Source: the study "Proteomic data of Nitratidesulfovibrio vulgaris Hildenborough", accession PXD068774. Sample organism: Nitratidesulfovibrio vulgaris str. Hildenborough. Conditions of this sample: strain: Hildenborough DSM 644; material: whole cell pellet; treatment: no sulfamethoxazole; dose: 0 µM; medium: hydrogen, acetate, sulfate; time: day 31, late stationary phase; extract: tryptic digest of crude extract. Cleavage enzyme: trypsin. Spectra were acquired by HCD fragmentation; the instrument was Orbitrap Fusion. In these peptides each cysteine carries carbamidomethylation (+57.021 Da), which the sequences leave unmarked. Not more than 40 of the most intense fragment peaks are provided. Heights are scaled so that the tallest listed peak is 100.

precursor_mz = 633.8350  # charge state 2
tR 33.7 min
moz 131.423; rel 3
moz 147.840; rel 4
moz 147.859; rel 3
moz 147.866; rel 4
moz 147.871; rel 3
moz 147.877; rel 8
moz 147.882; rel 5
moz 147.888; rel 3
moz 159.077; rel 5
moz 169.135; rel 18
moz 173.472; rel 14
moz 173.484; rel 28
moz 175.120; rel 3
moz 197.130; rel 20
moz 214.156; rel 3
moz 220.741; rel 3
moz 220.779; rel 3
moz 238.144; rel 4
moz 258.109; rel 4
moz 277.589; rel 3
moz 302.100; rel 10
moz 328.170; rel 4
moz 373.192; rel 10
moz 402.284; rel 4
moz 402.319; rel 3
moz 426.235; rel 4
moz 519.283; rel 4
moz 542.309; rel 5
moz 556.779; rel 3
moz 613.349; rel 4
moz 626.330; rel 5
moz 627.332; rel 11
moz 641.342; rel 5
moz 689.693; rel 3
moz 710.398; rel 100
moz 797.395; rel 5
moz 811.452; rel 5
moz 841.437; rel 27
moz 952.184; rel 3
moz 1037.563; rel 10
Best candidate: TGAPVMPAPGNVR, 0.99
Formula: C54H91N17O16S; Theoretical neutral mass: 1265.6550 Da; Matched intensity: 56%; Cleavages seen: 7 of 12; Species: Nitratidesulfovibrio vulgaris; Stretches of unproven order: T1-G2, P4-V5, P9-V12
Fragment matches:
- b2, 159.077
- int PV-28, 169.135
- y1, 175.120
- int PV, 197.130
- int PVM, 328.170
- b5, 426.235
- y10^2+, 519.283
- y5, 542.309
- y6, 613.349
- y7, 710.398
- y8, 841.437
- y10, 1037.563